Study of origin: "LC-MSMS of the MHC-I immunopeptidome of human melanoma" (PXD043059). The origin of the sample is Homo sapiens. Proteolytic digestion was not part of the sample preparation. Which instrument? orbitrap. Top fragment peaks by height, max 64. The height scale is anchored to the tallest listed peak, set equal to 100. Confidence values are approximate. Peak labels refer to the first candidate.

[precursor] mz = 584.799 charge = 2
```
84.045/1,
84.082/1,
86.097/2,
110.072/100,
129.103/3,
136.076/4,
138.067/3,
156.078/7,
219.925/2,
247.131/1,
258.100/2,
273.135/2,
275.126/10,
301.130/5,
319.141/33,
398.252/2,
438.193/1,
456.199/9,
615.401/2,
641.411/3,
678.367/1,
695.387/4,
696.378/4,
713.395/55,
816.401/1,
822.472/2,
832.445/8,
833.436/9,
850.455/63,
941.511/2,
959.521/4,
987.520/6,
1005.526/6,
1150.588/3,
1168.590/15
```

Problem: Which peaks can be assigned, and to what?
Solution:
ion	m/z
imm. Q-NH3	84.045
imm. L/I	86.097
imm. H	110.072
imm. Y	136.076
int(HH-CO)	247.131
int(HH)	275.126
y2-H2O	301.130
y2	319.141
b3	398.252
y3	456.199
b6-H2O	695.387
b6	713.395
b7-H2O	832.445
b7	850.455
a8	959.521
b8	987.520
p	1168.590

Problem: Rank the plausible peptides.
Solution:
1) QLRISDHHY 98%

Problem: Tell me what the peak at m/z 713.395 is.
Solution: m/z: 713.395 | Ion: b6 | Description: the first 6 residues (QLRISD), charge 1+

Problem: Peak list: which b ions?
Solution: b3, b6, b7 and b8.